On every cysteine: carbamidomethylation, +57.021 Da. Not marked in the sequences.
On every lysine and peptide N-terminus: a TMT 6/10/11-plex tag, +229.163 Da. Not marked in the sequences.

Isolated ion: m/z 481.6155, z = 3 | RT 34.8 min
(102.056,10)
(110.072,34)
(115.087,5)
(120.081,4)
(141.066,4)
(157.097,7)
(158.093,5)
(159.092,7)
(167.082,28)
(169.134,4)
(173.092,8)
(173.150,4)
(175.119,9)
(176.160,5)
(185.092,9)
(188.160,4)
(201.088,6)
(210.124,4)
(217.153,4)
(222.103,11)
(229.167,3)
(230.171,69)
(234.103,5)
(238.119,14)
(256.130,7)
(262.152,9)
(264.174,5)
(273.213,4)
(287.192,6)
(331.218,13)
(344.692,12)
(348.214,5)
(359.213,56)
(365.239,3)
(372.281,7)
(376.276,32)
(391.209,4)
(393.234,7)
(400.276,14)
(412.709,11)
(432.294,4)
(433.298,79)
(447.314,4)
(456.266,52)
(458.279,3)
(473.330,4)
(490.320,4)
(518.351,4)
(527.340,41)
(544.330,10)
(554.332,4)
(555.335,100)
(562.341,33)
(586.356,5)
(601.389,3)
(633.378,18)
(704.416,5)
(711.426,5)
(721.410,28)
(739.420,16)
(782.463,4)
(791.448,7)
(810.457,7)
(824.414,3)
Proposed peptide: EPVPSAAEGK [very strong, 99%]
Matched intensity: 74%
Bonds covered: 9 of 9
Species: Mus musculus
Precursor neutral mass: 1441.825 Da
Stretches of unproven order: none
Fragment assignments: y1 +K 376.276, y2 +G 433.298, y2 2+ 217.153, y3 +E 562.341, y4 +A 633.378, y5 +A 704.416, y6 +S 791.448, b1 +E 359.213, b2 +P 456.266, b3 +V 555.335, b5 +PS 739.420, b6 +A 810.457, y3-H2O 544.330, b5-H2O 721.410, a1 331.218, a3 527.340, a5 711.426, a6 782.463, internal PS-CO 157.097, internal PS-H2O 167.082, internal AE-CO 173.092, internal PS 185.092, internal AE 201.088, internal PSA-H2O 238.119, internal PSA 256.130, Imm-E 102.056, intact tag 230.171

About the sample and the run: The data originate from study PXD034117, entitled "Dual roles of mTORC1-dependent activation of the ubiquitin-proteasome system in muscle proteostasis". The sample analysed here came from Mus musculus. The proteins had been digested by trypsin. Mass spectrometer used: Q Exactive HF.